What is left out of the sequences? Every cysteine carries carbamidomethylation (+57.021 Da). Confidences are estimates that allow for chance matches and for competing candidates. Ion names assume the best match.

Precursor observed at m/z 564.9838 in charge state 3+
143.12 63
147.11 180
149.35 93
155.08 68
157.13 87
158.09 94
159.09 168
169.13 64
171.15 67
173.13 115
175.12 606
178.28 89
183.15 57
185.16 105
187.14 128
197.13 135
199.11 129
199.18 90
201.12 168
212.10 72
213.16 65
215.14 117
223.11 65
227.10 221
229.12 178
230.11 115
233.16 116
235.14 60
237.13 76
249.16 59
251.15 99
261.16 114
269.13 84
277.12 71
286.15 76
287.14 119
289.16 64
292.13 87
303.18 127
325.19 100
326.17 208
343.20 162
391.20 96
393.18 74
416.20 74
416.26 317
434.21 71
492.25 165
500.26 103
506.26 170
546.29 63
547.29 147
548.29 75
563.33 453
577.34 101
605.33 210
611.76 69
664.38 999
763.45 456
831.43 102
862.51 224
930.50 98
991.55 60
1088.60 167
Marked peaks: y1 +R (175.12), y2 +Q (303.18), y3 +I (416.26), y4 +F (563.33), y5 +T (664.38), y6 +V (763.45), y7 +V (862.51), y8 +E (991.55), y9 +P (1088.60), b2 +IT (215.14), b3 +Q (343.20), b4 +Y (506.26), b5 +V (605.33), b7 +PE (831.43), b8 +V (930.50), y1-NH3 (158.09), y2-NH3 (286.15), b2-H2O (197.13), b3-H2O (325.19), b3-NH3 (326.17), a2 (187.14), a5 (577.34), int(VT-CO) (173.13), int(PE-CO) (199.11), int(VT) (201.12), int(TQ-H2O) (212.10), int(PE) (227.10), int(EV) (229.12), int(TQ) (230.11), int(FI-CO) (233.16), int(FI) (261.16), int(QYV) (391.20), int(TQY) (393.18), int(TQYV) (492.25)
Possible sequences:
1. ITQYVPEVVTFIQR (prob. 99%)
Modified residues: none; Share of listed intensity explained: 72%; Cleavages seen: 12 of 13

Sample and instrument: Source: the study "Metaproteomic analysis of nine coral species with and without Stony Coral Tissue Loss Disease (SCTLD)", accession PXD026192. Experimental condition: organism: Meandrina meandrites; material: coral nubbin (tissue with skeleton). The protein sample was treated with trypsin for digestion. The peptides were measured on Orbitrap Fusion Lumos.